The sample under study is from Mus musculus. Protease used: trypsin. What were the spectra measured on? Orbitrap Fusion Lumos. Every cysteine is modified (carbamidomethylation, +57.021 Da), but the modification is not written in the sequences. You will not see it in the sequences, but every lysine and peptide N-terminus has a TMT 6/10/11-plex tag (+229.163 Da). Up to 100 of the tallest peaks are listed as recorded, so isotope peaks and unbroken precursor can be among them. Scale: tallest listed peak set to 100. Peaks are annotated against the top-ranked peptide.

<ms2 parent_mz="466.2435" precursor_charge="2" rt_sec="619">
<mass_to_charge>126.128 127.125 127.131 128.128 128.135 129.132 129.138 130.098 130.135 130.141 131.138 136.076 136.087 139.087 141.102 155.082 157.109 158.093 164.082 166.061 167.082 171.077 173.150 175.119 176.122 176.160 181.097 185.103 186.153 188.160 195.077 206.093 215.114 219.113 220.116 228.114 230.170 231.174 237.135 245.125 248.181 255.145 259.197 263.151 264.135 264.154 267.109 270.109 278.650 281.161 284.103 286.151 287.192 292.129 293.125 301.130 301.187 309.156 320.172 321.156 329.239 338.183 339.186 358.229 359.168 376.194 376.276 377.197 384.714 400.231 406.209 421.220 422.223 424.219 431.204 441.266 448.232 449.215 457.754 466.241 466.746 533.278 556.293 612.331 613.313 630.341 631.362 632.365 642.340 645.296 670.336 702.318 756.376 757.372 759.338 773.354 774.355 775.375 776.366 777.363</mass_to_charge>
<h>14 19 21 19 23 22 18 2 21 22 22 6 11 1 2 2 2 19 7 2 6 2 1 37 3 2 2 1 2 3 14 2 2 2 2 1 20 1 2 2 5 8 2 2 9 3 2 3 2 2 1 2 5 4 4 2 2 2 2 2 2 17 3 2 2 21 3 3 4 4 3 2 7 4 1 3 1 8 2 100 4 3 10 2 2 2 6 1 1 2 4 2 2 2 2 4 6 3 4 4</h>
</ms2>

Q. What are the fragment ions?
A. y1 +R 175.12; y4 +GGS 376.19; y7 +PGD 645.30; b1 +G 287.19; b3 +PG 441.27; b4 +D 556.29; b5 +G 613.31; b6 +G 670.34; b7 +S 757.37; y1-H2O 157.11; y1-NH3 158.09; y2-NH3 245.13; y4-NH3 359.17; a1 259.20; a6 642.34; p²⁺ 466.24; int. PGD 270.11; cleaved tag 230.17; reporter 126.13; reporter 127.13; reporter 127.13; reporter 128.13; reporter 128.14; reporter 129.13; reporter 129.14; reporter 130.14; reporter 130.14; reporter 131.14; y1 iso1 176.12; cleaved tag iso1 231.17; y4 iso1 377.20; p²⁺ iso1 466.75

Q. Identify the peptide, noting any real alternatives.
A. GPGDGGSR
Certainty: firm, 98%
Other candidates: none in contention

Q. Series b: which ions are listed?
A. b1, b3, b4, b5, b6 and b7.

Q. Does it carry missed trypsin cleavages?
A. No missed sites.